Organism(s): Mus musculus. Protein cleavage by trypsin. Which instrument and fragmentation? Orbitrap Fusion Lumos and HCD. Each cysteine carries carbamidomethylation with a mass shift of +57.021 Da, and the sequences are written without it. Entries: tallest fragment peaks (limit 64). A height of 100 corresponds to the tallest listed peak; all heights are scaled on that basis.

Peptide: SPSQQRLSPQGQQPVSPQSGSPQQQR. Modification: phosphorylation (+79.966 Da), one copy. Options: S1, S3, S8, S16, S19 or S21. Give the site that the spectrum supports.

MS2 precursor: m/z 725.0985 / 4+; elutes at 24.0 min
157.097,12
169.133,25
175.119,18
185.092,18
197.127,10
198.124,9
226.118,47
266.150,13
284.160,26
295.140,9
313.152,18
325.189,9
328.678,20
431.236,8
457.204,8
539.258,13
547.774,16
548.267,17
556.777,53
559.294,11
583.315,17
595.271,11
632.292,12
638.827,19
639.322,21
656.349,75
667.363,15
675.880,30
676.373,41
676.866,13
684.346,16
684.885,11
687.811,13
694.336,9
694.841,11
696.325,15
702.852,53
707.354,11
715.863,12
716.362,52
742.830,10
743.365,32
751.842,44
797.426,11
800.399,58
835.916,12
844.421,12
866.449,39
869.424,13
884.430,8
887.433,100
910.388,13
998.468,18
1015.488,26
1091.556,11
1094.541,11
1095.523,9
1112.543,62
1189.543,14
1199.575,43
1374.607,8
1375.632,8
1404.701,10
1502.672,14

SPSQQRLS(+79.97)PQGQQPVSPQSGSPQQQR, with S8 as the site. b6 at 684.346 and b7 at 797.426 will fit S8 but will not fit S3. S8 accounts for b2 at 185.092, b6 at 684.346 and b7 at 797.426, which S1 cannot do. Placement on S8 fits b13(2+) at 751.842, y11 at 1199.575 and b13 at 1502.672; placement on S16 does not.

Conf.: 0.95
Identified fragments: y1 at 175.12, y3 at 431.24, y4 at 559.29, y5 at 656.35, y5(2+) at 328.68, y7 at 800.40, y8 at 887.43, y9 at 1015.49, y10 at 1112.54, y10(2+) at 556.78, y11 at 1199.58, b2 at 185.09, b6 at 684.35, b7 at 797.43, b10 at 1189.54, b10(2+) at 595.27, b12 at 1374.61, b12(2+) at 687.81, b13 at 1502.67, b13(2+) at 751.84, y5-NH3 at 639.32, y8-H2O at 869.42, y9-NH3 at 998.47, y10-H2O at 1094.54, y10-NH3 at 1095.52, y10-H2O(2+) at 547.77, y10-NH3(2+) at 548.27, b8-H3PO4 at 866.45, b10-H3PO4 at 1091.56, b12-H3PO4(2+) at 638.83, b13-H3PO4 at 1404.70, b13-H3PO4(2+) at 702.85, b13-H2O(2+) at 742.83, b16-H3PO4(2+) at 844.42, a2 at 157.10, int. PV-CO at 169.13, int. PV at 197.13, int. PQ-CO at 198.12, int. PQ at 226.12, int. PVS-H2O at 266.15, int. PVS at 284.16, int. PSQ-H2O at 295.14, int. PSQ at 313.15, int. QPV at 325.19, int. PQSGS at 457.20, int. PQGQQ at 539.26